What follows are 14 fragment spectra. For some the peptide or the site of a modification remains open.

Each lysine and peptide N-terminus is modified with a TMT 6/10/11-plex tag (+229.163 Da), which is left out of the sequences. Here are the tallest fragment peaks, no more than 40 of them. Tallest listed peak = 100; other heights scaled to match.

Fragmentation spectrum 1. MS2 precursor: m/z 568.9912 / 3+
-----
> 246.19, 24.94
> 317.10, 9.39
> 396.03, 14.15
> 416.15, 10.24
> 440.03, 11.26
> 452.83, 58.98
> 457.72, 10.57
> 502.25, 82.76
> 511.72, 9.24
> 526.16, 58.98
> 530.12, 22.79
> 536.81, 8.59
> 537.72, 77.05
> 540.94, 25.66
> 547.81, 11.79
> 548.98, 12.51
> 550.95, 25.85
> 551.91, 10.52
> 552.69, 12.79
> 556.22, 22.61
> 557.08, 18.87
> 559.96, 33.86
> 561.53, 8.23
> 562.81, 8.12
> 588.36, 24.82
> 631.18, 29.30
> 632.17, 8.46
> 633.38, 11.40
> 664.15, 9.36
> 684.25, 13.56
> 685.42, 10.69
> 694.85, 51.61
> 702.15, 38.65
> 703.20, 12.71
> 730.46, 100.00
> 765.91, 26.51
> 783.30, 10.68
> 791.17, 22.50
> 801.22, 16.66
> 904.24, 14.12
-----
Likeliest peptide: NGSFGVLVATNVAAR
Probability correct: 0.99
Fragment assignments: [(317.10, "y3"), (416.15, "y4"), (452.83, "b7(2+)"), (457.72, "y9(2+)"), (502.25, "b8(2+)"), (530.12, "y5"), (537.72, "b9(2+)"), (562.81, "parent-H2O(3+)"), (588.36, "b10(2+)"), (631.18, "y6"), (632.17, "y6+i"), (664.15, "a5"), (694.85, "b12(2+)"), (702.15, "y7"), (703.20, "y7+i"), (730.46, "b13(2+)"), (765.91, "b14(2+)"), (791.17, "b6"), (801.22, "y8"), (904.24, "b7")]

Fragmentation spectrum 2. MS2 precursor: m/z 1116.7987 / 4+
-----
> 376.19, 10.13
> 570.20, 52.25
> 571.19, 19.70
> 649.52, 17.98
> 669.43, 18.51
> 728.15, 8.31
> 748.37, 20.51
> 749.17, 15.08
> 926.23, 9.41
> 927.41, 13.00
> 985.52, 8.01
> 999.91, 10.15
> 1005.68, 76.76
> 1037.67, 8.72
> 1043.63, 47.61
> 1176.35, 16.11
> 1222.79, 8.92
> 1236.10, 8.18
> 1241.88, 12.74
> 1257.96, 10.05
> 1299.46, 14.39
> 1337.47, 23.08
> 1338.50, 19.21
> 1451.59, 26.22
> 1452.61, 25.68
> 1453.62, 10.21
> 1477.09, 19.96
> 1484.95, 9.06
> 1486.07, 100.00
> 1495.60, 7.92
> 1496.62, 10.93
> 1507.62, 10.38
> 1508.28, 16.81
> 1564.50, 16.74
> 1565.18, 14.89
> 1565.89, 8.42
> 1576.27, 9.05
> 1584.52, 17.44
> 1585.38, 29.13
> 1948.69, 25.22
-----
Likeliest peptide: TSSFTWGNNINPNNSSGWDESSKPTPSQGWGDPPK
Probability correct: 0.90
Fragment assignments: [(376.19, "y1"), (570.20, "y3"), (571.19, "y3+i"), (649.52, "y10(2+)"), (669.43, "b10(2+)"), (748.37, "y12(2+)"), (985.52, "y7"), (1043.63, "y25(3+)"), (1257.96, "y19(2+)"), (1337.47, "b10"), (1338.50, "b10+i"), (1451.59, "b11"), (1452.61, "b11+i"), (1484.95, "b23(2+)"), (1495.60, "y12"), (1507.62, "y24(2+)"), (1564.50, "y25(2+)"), (1584.52, "b25(2+)")]

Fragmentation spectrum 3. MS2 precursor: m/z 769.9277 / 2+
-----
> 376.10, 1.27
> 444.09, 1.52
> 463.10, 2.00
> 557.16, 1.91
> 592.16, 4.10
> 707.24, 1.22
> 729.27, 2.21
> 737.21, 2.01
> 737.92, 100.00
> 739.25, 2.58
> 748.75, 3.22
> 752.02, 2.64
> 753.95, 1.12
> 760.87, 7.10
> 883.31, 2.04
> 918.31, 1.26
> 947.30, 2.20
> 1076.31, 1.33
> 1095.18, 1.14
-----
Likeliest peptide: TIIM[Oxidation]QDESK
Probability correct: 0.90
Fragment assignments: [(376.10, "y1"), (444.09, "b2"), (463.10, "y2"), (557.16, "b3"), (592.16, "y3"), (760.87, "parent-H2O(2+)"), (947.30, "b6"), (1076.31, "b7")]

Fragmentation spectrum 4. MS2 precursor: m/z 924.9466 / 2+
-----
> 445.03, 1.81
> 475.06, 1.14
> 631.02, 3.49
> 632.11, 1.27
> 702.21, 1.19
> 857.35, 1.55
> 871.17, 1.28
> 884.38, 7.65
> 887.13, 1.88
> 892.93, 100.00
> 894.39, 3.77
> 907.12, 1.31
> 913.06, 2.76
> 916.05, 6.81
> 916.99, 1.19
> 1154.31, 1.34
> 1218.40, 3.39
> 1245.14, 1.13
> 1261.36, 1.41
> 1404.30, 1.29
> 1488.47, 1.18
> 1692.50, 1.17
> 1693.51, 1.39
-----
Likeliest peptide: MNINGQW[Oxidation]EGEVNGR
Probability correct: 0.60
Runners-up: M[Oxidation]NINGQWEGEVNGR (0.25)
These differ only in where the modification sits.
Fragment assignments for the first candidate: [(445.03, "y4"), (475.06, "b2"), (702.21, "b4"), (1218.40, "b8")]

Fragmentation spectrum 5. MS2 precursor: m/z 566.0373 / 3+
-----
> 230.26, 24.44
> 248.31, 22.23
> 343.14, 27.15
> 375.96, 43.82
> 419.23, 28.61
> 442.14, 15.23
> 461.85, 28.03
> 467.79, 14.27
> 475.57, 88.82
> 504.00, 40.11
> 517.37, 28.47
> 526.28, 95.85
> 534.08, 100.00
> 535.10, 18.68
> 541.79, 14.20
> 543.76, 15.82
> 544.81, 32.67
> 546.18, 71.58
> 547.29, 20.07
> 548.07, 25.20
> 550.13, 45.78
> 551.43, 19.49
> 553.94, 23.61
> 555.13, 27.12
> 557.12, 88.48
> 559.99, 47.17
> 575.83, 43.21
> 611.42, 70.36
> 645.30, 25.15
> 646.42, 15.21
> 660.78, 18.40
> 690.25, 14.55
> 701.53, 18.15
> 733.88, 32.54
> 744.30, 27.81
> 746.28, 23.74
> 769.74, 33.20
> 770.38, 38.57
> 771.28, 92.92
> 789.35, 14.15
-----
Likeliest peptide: KYSLTVAVK
Probability correct: 0.99
Fragment assignments: [(375.96, "y1"), (419.23, "b3(2+)"), (475.57, "b4(2+)"), (517.37, "b5-H2O(2+)"), (526.28, "b5(2+)"), (546.18, "y3"), (547.29, "y3+i"), (555.13, "y8(2+)"), (559.99, "parent-H2O(3+)"), (575.83, "b6(2+)"), (611.42, "b7(2+)"), (645.30, "y4"), (660.78, "b8(2+)"), (746.28, "y5")]

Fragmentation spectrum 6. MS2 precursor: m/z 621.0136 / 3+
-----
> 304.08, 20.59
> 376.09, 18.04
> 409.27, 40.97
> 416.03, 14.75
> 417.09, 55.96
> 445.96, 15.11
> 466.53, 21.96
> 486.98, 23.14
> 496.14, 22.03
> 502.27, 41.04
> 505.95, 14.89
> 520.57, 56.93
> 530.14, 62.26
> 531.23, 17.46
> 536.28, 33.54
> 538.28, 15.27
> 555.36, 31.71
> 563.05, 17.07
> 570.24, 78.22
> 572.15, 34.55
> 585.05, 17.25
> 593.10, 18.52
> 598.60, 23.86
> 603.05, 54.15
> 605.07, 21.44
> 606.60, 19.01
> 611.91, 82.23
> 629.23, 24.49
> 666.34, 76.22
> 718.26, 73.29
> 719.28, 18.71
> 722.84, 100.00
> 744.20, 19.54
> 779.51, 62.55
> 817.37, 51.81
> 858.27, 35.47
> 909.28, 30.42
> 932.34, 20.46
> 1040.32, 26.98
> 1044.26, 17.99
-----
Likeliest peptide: FDLLVDANDVILER
Probability correct: 0.99
Fragment assignments: [(304.08, "y2"), (417.09, "y3"), (502.27, "b7(2+)"), (530.14, "y4"), (531.23, "y4+i"), (572.15, "y10(2+)"), (605.07, "b3"), (629.23, "y5"), (666.34, "b10(2+)"), (718.26, "b4"), (719.28, "b4+i"), (722.84, "b11(2+)"), (744.20, "y6"), (779.51, "b12(2+)"), (817.37, "b5"), (858.27, "y7"), (932.34, "b6"), (1044.26, "y9")]

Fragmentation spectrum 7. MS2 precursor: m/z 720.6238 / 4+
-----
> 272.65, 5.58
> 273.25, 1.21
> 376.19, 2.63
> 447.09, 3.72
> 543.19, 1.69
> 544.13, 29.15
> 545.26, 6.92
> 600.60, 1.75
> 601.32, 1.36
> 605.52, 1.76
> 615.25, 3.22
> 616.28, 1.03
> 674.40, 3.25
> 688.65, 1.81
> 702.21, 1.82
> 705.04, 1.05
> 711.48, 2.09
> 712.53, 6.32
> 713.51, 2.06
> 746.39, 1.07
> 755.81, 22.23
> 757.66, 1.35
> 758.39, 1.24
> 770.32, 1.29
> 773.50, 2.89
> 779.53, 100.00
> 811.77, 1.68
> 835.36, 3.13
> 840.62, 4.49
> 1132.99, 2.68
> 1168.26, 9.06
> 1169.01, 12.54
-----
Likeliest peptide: M[Oxidation]KLPEHPEGGEPEDDEAPAK
Probability correct: 0.90
Fragment assignments: [(272.65, "y3(2+)"), (376.19, "y1"), (447.09, "y2"), (544.13, "y3"), (545.26, "y3+i"), (615.25, "y4"), (616.28, "y4+i"), (674.40, "b14(3+)"), (755.81, "b16(3+)"), (779.53, "b17(3+)"), (840.62, "b11(2+)"), (1132.99, "b16(2+)"), (1169.01, "b17(2+)")]

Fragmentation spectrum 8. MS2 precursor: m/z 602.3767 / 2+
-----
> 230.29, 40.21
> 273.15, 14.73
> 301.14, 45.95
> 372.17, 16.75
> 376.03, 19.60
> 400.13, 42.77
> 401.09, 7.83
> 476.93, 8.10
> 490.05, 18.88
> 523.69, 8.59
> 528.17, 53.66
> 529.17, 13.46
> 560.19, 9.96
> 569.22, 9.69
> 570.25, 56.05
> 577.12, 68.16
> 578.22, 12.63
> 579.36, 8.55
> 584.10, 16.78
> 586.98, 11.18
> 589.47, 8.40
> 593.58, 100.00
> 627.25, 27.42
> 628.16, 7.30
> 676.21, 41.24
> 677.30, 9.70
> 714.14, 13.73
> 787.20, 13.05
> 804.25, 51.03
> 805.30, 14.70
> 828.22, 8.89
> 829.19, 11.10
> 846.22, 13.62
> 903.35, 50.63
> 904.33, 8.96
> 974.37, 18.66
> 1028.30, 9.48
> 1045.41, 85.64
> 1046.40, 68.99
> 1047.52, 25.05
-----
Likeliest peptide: AVQVSNK
Probability correct: 0.99
Fragment assignments: [(273.15, "a1"), (301.14, "b1"), (372.17, "a2"), (376.03, "y1"), (400.13, "b2"), (401.09, "b2+i"), (490.05, "y2"), (528.17, "b3"), (529.17, "b3+i"), (560.19, "y3-NH3"), (577.12, "y3"), (578.22, "y3+i"), (593.58, "parent-H2O(2+)"), (627.25, "b4"), (628.16, "b4+i"), (676.21, "y4"), (677.30, "y4+i"), (714.14, "b5"), (787.20, "y5-NH3"), (804.25, "y5"), (805.30, "y5+i"), (828.22, "b6"), (903.35, "y6"), (904.33, "y6+i")]

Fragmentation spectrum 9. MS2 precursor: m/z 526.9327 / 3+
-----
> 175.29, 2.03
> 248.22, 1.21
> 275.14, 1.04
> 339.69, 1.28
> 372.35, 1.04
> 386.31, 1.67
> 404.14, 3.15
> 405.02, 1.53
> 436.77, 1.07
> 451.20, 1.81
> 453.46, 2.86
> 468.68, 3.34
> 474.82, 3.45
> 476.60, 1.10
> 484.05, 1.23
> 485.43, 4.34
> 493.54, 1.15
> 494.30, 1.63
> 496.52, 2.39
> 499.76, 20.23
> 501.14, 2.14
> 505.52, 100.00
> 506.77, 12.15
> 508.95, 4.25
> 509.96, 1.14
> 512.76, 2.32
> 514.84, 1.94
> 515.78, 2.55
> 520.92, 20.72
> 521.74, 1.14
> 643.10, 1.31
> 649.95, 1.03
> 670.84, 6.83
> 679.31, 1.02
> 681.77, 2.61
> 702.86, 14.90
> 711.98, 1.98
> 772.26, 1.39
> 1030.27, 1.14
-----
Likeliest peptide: RQEEEEAM[Oxidation]RR
Probability correct: 0.98
Fragment assignments: [(175.29, "y1"), (404.14, "y6(2+)"), (468.68, "y7(2+)"), (496.52, "b2-H2O"), (506.77, "b6-H2O(2+)"), (515.78, "b6(2+)"), (520.92, "parent-H2O(3+)"), (702.86, "b9(2+)")]

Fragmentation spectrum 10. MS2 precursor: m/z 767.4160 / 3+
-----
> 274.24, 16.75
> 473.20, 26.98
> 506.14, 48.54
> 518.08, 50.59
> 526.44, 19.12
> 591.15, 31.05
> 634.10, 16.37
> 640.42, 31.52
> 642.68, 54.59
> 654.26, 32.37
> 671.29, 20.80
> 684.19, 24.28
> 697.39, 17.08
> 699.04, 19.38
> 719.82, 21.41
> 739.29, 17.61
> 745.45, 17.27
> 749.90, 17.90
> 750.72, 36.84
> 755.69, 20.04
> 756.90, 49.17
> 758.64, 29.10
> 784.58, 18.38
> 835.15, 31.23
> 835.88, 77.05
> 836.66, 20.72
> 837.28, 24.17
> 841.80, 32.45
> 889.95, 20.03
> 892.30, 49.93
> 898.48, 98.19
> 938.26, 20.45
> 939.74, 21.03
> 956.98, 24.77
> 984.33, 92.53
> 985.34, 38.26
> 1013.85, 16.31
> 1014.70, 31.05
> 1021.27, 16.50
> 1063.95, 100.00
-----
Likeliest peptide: LAQEPLGLEVDQFLEDVR
Probability correct: 0.90
Fragment assignments: [(274.24, "y2"), (518.08, "y4"), (526.44, "b8(2+)"), (591.15, "b9(2+)"), (640.42, "b10(2+)"), (671.29, "b4"), (835.88, "b13(2+)"), (892.30, "b14(2+)"), (956.98, "b15(2+)"), (1013.85, "b16(2+)"), (1021.27, "y8"), (1063.95, "b17(2+)")]

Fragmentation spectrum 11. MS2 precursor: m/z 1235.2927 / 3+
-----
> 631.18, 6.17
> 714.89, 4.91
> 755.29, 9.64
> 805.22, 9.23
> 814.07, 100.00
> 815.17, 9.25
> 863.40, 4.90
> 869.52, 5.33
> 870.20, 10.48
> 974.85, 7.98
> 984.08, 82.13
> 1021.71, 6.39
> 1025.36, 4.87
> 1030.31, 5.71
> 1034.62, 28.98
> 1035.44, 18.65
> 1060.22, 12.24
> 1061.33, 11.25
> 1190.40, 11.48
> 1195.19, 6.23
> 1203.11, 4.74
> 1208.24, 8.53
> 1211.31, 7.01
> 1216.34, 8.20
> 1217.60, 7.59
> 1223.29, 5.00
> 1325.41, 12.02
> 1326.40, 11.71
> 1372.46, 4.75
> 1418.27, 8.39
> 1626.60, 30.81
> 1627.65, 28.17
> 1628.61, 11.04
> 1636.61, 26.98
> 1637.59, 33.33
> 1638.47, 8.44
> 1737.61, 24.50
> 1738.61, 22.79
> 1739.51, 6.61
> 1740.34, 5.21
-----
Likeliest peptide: GLQNIDPENDPDVTPGSVPTGPTINTTIQDVNR
Probability correct: 0.90
Fragment assignments: [(631.18, "y5"), (714.89, "y13(2+)"), (755.29, "b5"), (814.07, "y15(2+)"), (863.40, "y16(2+)"), (870.20, "b6"), (974.85, "y19-H2O(2+)"), (984.08, "y19(2+)"), (1025.36, "y20-H2O(2+)"), (1030.31, "b18-H2O(2+)"), (1034.62, "y20(2+)"), (1060.22, "y9"), (1190.40, "y23(2+)"), (1325.41, "b10"), (1326.40, "b10+i"), (1626.60, "y15"), (1627.65, "y15+i"), (1636.61, "b13"), (1637.59, "b13+i"), (1737.61, "b14"), (1738.61, "b14+i")]

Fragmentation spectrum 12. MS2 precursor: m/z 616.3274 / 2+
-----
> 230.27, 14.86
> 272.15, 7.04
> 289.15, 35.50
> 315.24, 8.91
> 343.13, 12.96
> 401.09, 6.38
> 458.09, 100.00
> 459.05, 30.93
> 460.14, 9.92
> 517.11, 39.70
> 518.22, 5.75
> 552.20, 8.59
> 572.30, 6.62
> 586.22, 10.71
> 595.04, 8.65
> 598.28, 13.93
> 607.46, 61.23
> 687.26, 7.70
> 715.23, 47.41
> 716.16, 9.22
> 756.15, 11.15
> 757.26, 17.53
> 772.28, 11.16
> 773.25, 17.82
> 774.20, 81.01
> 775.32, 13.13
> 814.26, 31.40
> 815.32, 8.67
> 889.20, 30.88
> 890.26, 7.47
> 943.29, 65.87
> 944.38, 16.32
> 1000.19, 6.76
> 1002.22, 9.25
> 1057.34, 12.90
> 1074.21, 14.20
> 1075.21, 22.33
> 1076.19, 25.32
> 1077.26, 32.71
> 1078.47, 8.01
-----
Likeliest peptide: LDQEVEGGR
Probability correct: 0.99
Fragment assignments: [(272.15, "y3-NH3"), (289.15, "y3"), (343.13, "b1"), (401.09, "y4-NH3"), (458.09, "b2"), (459.05, "b2+i"), (517.11, "y5"), (518.22, "y5+i"), (586.22, "b3"), (607.46, "parent-H2O(2+)"), (687.26, "a4"), (715.23, "b4"), (716.16, "b4+i"), (756.15, "y7-H2O"), (757.26, "y7-NH3"), (774.20, "y7"), (775.32, "y7+i"), (814.26, "b5"), (815.32, "b5+i"), (889.20, "y8"), (890.26, "y8+i"), (943.29, "b6"), (944.38, "b6+i"), (1000.19, "b7"), (1057.34, "b8")]

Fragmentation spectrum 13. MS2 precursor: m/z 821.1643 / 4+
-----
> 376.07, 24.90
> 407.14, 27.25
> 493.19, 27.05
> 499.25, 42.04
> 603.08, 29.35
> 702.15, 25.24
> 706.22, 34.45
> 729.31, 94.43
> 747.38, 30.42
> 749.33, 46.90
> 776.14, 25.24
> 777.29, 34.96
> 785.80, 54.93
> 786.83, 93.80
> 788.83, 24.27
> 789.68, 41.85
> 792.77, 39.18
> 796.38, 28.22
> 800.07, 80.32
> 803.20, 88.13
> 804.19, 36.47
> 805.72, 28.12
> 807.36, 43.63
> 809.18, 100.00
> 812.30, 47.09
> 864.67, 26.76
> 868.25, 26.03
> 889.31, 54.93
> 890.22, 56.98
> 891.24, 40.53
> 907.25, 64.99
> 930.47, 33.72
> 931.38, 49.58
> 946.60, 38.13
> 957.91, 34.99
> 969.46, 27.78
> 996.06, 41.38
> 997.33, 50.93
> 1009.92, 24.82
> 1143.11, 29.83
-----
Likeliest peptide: M[Oxidation]QNNSSPSISPNTSFTSDGSPSPLGGIK
Probability correct: 0.90
Fragment assignments: [(376.07, "y1"), (407.14, "y6(2+)"), (603.08, "b9(2+) or y4"), (796.38, "y14(2+) or y6-NH3"), (907.25, "b6"), (996.06, "y18(2+)"), (1143.11, "b20(2+)")]

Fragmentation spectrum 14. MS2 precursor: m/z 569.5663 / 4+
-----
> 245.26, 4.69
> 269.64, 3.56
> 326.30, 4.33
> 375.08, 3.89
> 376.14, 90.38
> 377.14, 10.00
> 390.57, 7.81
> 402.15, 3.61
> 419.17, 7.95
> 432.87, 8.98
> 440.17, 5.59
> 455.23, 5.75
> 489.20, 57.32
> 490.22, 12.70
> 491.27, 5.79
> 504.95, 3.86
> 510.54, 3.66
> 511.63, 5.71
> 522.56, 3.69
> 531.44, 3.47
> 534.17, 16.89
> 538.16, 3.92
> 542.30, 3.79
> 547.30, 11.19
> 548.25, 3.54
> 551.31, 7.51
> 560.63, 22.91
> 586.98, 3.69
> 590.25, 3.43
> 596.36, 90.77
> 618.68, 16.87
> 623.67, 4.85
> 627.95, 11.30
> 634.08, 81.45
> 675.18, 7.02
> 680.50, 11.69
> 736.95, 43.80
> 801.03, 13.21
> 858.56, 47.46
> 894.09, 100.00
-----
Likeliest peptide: HGNLEEAEHLLQDAIK
Probability correct: 0.99
Fragment assignments: [(245.26, "y2(2+)"), (269.64, "b3(2+)"), (326.30, "b4(2+)"), (376.14, "y1"), (377.14, "y1+i"), (390.57, "b5(2+)"), (402.15, "y5(2+)"), (432.87, "y9(3+)"), (455.23, "b6(2+)"), (489.20, "y2"), (490.22, "y2+i"), (534.17, "b12(3+)"), (538.16, "b3"), (596.36, "b14(3+)"), (623.67, "b9(2+)"), (634.08, "b15(3+)"), (680.50, "b10(2+)"), (736.95, "b11(2+)"), (801.03, "b12(2+)"), (858.56, "b13(2+)"), (894.09, "b14(2+)")]

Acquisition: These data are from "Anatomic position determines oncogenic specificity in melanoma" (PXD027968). The biological source of the sample is Homo sapiens. Experimental condition: strain: WM3918; material: melanoma cells; genotype: CRKL overexpression; extract: anti-V5 immunoprecipitation; multiplexed groups: V5-tagged CRKL bait (6 replicates) and untagged CRKL control (5 replicates). Digest: trypsin. Spectra from Orbitrap Fusion Lumos, fragmentation method CID. Expect fragment mass errors of up to 0.5 m/z.